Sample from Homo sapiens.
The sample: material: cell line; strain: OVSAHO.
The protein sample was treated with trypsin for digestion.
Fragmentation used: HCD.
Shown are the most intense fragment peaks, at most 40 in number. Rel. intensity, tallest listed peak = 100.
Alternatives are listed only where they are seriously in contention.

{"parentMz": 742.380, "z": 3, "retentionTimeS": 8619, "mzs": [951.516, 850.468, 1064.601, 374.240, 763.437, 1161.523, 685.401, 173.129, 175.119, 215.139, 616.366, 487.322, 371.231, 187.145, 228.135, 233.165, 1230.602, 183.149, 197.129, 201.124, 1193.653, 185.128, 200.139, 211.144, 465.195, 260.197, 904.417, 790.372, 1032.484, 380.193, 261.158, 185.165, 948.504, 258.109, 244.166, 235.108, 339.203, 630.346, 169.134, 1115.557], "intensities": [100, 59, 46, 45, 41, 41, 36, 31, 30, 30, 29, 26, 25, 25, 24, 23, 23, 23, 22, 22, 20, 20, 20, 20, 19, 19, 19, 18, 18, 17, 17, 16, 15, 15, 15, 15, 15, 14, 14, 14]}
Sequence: KIETTGC(cam)NQEITSFEINLK
ID confidence: 0.99
Mods: carbamidomethylation on C7
From protein: Queuine tRNA-ribosyltransferase accessory subunit 2 (QTRT2, Q9H974)
Precursor neutral mass: 2224.118 Da
Identified fragments:
260.20 → y2
374.24 → y3
487.32 → y4
244.17 → y4^2
616.37 → y5
763.44 → y6
850.47 → y7
951.52 → y8
1064.60 → y9
1193.65 → y10
371.23 → b3
630.35 → b6
790.37 → b7
904.42 → b8
1032.48 → b9
1161.52 → b10
187.15 → internal IT-CO
197.13 → internal IT-H2O
200.14 → internal IN-CO
215.14 → internal IT
228.14 → internal IN
235.11 → internal SF
258.11 → internal QE
465.20 → internal TSFE